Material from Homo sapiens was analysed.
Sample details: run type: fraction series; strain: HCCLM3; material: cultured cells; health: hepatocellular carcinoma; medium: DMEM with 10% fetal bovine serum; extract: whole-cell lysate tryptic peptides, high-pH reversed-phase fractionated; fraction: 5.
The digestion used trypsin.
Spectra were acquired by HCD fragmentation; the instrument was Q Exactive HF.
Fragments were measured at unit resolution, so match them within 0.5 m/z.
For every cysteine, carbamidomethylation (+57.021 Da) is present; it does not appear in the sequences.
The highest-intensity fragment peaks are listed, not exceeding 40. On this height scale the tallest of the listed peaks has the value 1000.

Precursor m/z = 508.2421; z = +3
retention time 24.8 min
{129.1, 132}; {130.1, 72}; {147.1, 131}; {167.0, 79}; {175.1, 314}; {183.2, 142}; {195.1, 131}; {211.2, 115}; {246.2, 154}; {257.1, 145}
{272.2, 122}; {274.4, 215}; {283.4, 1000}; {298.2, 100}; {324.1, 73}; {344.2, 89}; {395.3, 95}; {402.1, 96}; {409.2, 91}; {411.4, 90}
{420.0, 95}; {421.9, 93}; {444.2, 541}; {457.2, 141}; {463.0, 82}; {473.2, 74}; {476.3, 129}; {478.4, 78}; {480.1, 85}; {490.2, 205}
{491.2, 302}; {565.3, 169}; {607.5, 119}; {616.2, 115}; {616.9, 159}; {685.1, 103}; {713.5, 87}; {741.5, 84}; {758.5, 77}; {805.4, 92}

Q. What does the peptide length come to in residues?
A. Its length is 12 residues.

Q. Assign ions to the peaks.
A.
283.4,b_5^2 or y_4^2
175.1,y_1
565.3,y_4 or b_5
457.2,y_10^3
272.2,y_2
607.5,y_9-H2O^2
616.2,y_9^2
685.1,y_10^2
411.4,y_3-NH3 or y_9^3
713.5,y_11^2
480.1,y_7^2 or b_8^2

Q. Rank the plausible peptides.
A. PGHCLMFDHRPR
Est. probability: 0.99

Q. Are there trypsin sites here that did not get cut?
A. Zero missed sites.

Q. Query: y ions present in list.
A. y1, y2, y9, y10 and y11.